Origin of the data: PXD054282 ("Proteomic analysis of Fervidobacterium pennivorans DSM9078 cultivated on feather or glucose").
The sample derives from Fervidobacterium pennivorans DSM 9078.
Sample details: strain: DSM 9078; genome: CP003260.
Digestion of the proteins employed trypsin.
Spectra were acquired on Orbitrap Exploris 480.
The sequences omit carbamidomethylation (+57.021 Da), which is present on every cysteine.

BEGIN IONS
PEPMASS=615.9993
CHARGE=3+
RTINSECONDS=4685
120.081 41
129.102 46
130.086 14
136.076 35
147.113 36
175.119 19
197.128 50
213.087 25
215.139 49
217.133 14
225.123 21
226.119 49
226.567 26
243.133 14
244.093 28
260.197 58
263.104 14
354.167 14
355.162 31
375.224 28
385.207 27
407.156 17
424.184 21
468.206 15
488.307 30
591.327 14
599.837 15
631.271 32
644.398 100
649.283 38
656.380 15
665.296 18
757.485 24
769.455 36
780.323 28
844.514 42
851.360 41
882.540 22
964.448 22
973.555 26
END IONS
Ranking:
1. SGNKLVGLLLADNNFDR | 0.90
PTMs: none
Molecular formula: C80H132N24O26
Precursor mass error: +0.9 ppm
Cleavages seen: 7 of 16
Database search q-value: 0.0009
Source protein: Diguanylate cyclase (GGDEF) domain-containing protein (Ferpe_1152, H9UCK9)
Location: 579-595
Taxon: Fervidobacterium pennivorans
Precursor neutral mass: 1844.976 Da
Residues whose order the peaks leave open: S1-G7, N13-D16
Identified fragments:
  120.081 imm F
  175.119 y1
  656.380 b7
  665.296 y5
  769.455 b8
  780.323 y6
  851.360 y7
  882.540 b9
  964.448 y8